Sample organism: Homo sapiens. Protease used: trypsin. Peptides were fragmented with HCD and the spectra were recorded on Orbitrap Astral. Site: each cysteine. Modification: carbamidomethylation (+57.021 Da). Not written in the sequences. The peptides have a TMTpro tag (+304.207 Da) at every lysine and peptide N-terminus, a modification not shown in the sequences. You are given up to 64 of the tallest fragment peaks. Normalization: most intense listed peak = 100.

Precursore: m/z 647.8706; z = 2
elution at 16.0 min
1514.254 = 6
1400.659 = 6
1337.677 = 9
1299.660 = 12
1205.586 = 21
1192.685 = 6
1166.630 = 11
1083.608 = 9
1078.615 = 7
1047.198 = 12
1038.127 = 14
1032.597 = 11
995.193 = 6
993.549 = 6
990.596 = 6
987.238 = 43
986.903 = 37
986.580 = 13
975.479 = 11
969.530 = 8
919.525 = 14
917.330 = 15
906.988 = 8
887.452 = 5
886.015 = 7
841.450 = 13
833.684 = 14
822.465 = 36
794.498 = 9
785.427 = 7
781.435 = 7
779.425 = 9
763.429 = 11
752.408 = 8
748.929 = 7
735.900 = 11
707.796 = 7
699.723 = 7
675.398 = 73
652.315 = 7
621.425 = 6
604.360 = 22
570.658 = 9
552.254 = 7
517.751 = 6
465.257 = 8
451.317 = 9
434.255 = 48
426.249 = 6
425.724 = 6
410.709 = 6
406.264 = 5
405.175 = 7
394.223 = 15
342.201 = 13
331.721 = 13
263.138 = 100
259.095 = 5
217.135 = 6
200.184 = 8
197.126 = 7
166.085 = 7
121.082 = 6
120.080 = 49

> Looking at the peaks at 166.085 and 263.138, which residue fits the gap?
For a gap of 97.053, the match is proline (P), with residue mass 97.053.

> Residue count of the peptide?
The peptide has 9 residues.

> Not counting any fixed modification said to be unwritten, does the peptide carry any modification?
No modification to report.

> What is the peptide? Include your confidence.
EVAAFPLPF
Estimated probability: 99%

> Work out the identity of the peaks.
ion	m/z
imm F	120.080
imm F 13C	121.082
y(1)	166.085
y(2)	263.138
a(1)	406.264
b(1)	434.255
b(3)	604.360
b(4)	675.398
b(5)	822.465
b(6)	919.525
b(7)	1032.597

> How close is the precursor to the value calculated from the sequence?
The expected m/z is 647.8720, making the error -2.1 ppm.

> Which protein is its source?
Glycine dehydrogenase (decarboxylating), mitochondrial (GLDC, P23378), residues 967 to 975.

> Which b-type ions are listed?
b1, b3, b4, b5, b6 and b7.